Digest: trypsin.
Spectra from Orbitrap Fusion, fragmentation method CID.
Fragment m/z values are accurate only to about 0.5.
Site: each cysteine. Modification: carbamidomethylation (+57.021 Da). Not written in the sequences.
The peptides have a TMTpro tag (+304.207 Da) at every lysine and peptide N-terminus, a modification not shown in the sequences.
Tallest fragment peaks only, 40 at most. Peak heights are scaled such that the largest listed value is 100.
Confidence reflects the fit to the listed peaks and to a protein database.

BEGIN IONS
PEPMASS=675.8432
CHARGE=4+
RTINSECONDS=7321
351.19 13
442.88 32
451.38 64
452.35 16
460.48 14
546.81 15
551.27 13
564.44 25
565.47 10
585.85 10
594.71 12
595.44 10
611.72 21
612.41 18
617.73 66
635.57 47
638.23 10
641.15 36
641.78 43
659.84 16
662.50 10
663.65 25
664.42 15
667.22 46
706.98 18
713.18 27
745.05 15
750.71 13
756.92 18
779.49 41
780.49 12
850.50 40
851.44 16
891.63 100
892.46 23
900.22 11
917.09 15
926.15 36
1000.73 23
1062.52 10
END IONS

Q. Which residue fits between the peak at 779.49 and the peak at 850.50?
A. Difference 71.01, in line with alanine (A) (residue mass 71.04).

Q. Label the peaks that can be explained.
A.
mz,ion
451.38,y1+ +K
564.44,y2+ +L
460.48,y4++ +W[Dioxidation]H
663.65,y8++
926.15,y13++
617.73,y13+++
641.78,y14+++ +A
551.27,b2+ +MD
779.49,b4+ +ID
850.50,b5+ +A
1062.52,b7+ +PD
756.92,b11++
891.63,b14++ +GPD
1000.73,b15++ +W[Dioxidation]
917.09,y13-H2O++
713.18,y9++ or b16+++
452.35,y1+ iso1
565.47,y2+ iso1
780.49,b4+ iso1
851.44,b5+ iso1

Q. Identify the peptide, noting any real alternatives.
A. MDIDAPDVDVHGPDW[Dioxidation]HLK, probable

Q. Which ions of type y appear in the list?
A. y1, y2, y4, y8, y13 and y14.